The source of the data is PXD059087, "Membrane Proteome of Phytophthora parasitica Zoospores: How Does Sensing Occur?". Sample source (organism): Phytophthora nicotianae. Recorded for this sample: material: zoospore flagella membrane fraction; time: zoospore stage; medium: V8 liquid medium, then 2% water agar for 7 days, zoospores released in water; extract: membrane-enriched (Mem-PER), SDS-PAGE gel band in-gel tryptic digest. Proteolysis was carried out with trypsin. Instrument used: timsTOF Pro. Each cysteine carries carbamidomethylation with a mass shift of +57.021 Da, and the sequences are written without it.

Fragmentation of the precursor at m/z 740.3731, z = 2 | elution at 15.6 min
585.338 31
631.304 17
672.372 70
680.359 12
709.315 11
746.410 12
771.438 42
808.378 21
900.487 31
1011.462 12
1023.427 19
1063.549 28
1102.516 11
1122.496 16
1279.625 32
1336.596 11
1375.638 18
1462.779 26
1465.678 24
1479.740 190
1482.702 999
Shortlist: {"ISSEYEVSPNVQK": "very high"}
PTMs: none
Elemental formula: C64H102N16O24
Order taken from the database: I1-S2, S3-E4, P9-K13
Peak labels: y5 at 585.338 | y6 at 672.372 | b6 at 709.315 | y7 at 771.438 | b7 at 808.378 | y8 at 900.487 | y9 at 1063.549 | y11 at 1279.625 | precursor at 1479.740